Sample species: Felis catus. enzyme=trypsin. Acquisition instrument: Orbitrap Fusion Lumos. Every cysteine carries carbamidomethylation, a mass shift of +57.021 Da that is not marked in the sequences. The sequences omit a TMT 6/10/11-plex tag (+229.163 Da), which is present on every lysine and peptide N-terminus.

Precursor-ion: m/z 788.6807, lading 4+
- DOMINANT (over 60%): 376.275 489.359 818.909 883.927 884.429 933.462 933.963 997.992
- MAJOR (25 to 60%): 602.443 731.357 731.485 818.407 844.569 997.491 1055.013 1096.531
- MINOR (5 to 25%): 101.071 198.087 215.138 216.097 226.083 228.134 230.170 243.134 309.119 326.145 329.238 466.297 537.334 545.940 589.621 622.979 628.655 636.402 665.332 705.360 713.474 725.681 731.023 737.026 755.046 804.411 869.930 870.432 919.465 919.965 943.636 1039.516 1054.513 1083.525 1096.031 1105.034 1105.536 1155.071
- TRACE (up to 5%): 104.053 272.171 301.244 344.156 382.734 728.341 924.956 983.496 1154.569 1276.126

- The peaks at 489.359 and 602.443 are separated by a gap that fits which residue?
  The peaks are 113.084 apart, matching leucine or isoleucine (L/I) with residue mass 113.084.

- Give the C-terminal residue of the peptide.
  Lysine, K.

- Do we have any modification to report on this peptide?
  None.

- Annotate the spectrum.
  immonium Q	101.071
immonium M	104.053
internal NT-H2O	198.087
internal LE-CO	215.138
internal NT	216.097
internal VQ	228.134
tag ion	230.170
internal LE	243.134
a(1)+	301.244
internal QNT-H2O	326.145
b(1)+	329.238
internal QNT	344.156
y(1)+	376.275
b(5)++	382.734
b(2)+	466.297
y(2)+	489.359
b(3)+	537.334
b(12)+++	545.940
b(13)+++	589.621
y(3)+	602.443
b(4)+	636.402
b(15)+++	665.332
b(10)++	705.360
y(4)-H2O+	713.474
y(4)+	731.485
b(17)+++	737.026
b(12)++	818.407
b(12)++ M+1	818.909
y(5)+	844.569
b(13)++	883.927
b(13)++ M+1	884.429
b(14)-NH3++	924.956
b(14)++	933.462
b(14)++ M+1	933.963
y(6)+	943.636
b(15)++	997.491
b(15)++ M+1	997.992
b(7)+	1039.516
b(16)++	1054.513
b(16)++ M+1	1055.013
b(17)-H2O++	1096.031
b(17)-NH3++	1096.531
b(17)++	1105.034
b(18)++	1154.569
b(18)++ M+1	1155.071

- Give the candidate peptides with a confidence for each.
  1. VHAVQCDVRDPEMVQNTVLELIK: 99%

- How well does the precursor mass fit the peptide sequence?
  +0.1 ppm, based on a calculated m/z of 788.6807.